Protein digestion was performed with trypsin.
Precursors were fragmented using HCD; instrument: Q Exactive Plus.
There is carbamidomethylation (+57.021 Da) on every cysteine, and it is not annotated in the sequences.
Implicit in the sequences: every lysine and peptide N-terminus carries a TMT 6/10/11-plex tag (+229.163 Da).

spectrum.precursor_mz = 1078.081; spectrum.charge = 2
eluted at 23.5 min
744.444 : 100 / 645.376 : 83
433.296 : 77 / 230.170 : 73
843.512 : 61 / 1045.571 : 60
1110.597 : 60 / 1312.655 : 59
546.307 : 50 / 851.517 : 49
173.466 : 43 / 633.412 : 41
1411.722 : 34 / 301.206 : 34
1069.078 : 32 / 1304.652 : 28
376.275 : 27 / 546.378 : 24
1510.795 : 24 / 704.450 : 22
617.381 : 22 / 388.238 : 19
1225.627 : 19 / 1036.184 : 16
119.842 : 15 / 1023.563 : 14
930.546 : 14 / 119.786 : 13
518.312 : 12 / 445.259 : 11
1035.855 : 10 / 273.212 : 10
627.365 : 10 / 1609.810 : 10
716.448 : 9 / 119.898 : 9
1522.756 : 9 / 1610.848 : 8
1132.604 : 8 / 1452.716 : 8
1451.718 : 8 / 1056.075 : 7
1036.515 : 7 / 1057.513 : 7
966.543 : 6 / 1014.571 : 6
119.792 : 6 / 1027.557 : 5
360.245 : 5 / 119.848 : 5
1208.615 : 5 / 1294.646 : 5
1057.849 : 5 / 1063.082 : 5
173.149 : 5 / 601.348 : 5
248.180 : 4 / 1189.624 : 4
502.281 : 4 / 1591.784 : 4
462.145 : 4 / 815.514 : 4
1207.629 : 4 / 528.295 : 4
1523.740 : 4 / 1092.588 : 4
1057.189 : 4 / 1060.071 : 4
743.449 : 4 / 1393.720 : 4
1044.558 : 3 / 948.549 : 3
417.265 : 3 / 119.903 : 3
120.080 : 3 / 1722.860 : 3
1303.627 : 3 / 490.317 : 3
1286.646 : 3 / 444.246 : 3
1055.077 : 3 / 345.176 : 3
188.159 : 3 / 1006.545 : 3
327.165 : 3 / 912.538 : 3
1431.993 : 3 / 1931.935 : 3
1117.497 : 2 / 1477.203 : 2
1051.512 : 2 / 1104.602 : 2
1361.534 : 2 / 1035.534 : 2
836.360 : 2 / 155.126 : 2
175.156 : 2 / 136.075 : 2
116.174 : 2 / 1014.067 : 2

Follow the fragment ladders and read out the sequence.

The 2+ precursor at m/z 1078.081 corresponds to a neutral mass of 2154.147 Da.

y ladder as read from the C-terminus, with water plus a proton (19.018) as the base:
y1 376.275: +357.257 = K(+229.16)
y2 433.296: +57.021 = G
y3 546.378: +113.082 = L/I
y4 633.412: +87.034 = S
y5 704.450: +71.038 = A
y6 851.517: +147.067 = F
y7 966.543: +115.026 = D
y8 1023.563: +57.020 = G
y9 1110.597: +87.034 = S
y10 1225.627: +115.030 = D
y11 1312.655: +87.028 = S
y12 1411.722: +99.067 = V
y13 1510.795: +99.073 = V
Whole peptide (MH+) minus the last y ion: 644.36 = a gap (residues unknown)

b fragments, read from the N-terminus, starting with one proton (1.007):
b1 301.206: +300.199 = A with the terminal +229.16
b2 388.238: +87.032 = S
b3 445.259: +57.021 = G
b4 546.307: +101.048 = T
b5 645.376: +99.069 = V
b6 744.444: +99.068 = V
b7 843.512: +99.068 = V
b8 930.546: +87.034 = S
b9 1045.571: +115.025 = D
b10 1132.604: +87.033 = S
b11 1189.624: +57.020 = G
b12 1304.652: +115.028 = D
b13 1451.718: +147.066 = F
b14 1522.756: +71.038 = A
b16 1722.860: +200.104 = maybe L/I + S, or T + V; order not shown
MH+ less water exceeds the last b ion by 414.28, corresponding to maybe G + K(+229.16); order not shown

Peptide match ASGTVVVSDSGDFASIGK; calc. mass 2154.157 Da. The masses do not tell L from I, so that choice is not read from the ladders.

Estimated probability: 99%
Fragment matches: 376.275: y1, 433.296: y2, 546.378: y3, 633.412: y4, 704.450: y5, 851.517: y6, 966.543: y7, 1023.563: y8, 1110.597: y9, 1225.627: y10, 1312.655: y11, 1411.722: y12, 1510.795: y13, 301.206: b1, 388.238: b2, 445.259: b3, 546.307: b4, 645.376: b5, 744.444: b6, 843.512: b7, 930.546: b8, 1045.571: b9, 1132.604: b10, 1189.624: b11, 1304.652: b12, 1451.718: b13, 1522.756: b14, 1722.860: b16, 1006.545: y8-NH3, 1092.588: y9-H2O, 1294.646: y11-H2O, 1393.720: y12-H2O, 528.295: b4-H2O, 627.365: b5-H2O, 912.538: b8-H2O, 1027.557: b9-H2O, 1286.646: b12-H2O, 1591.784: b15-H2O, 273.212: a1, 360.245: a2, 417.265: a3, 518.312: a4, 617.381: a5, 716.448: a6, 815.514: a7, 1104.602: a10, 1069.078: precursor-H2O^2+, 345.176: internal SGTV, 120.080: imm F, 230.170: intact tag, 1452.716: b13 isotope